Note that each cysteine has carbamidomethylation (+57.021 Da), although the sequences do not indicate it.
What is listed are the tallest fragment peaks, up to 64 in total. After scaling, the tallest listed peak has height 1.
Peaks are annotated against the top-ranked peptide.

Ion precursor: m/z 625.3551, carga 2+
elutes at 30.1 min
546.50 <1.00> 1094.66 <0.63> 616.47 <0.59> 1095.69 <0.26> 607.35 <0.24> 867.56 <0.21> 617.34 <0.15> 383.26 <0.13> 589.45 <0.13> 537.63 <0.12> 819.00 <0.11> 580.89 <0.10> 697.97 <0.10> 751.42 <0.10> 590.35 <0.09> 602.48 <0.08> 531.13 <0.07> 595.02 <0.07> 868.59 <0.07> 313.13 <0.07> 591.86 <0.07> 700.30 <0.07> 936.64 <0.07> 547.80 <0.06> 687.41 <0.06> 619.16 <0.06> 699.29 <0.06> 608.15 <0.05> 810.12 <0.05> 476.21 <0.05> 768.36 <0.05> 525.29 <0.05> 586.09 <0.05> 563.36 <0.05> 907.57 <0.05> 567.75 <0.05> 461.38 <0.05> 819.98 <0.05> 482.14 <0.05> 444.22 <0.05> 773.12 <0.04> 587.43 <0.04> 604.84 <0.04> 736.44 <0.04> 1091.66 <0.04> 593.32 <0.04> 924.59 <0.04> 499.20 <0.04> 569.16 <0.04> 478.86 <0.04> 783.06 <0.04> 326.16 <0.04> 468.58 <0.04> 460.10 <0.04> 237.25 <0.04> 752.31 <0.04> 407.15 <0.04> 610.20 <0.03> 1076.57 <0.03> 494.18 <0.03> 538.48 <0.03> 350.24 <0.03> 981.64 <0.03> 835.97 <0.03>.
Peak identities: y3 326.16 | y4 383.26 | b6 499.20 | y11-H2O^2+ 537.63 | y11^2+ 546.50 | y12-H2O^2+ 580.89 | precursor-H2O^2+ 616.47 | y7 or b8-NH3 751.42 | b9 867.56 | b9 13C 868.59 | b10 924.59 | b11 981.64 | b12-H2O 1076.57 | y11 1091.66 | b12 1094.66 | b12 13C 1095.69
Best candidate: ASPSGVRLVGGLH (prob. 99%)
Calculated mass: 1248.6939 Da | Error: +1.4 ppm | Cleavages seen: 6 of 12 | From protein: CD5 antigen-like (CD5L, O43866) | Taxon: Homo sapiens | Neutral mass: 1248.696 Da | Specificity: one end was not made by the enzyme

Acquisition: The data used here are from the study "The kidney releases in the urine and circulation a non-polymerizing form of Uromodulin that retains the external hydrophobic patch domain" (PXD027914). The analysed material came from Homo sapiens. Sample details: method: Orbitrap Fusion Lumos, chymotrypsin digest, CID. The peptides come from proteins digested with chymotrypsin. Which fragmentation method? CID. Fragment masses are of low resolution, good to about 0.5 m/z.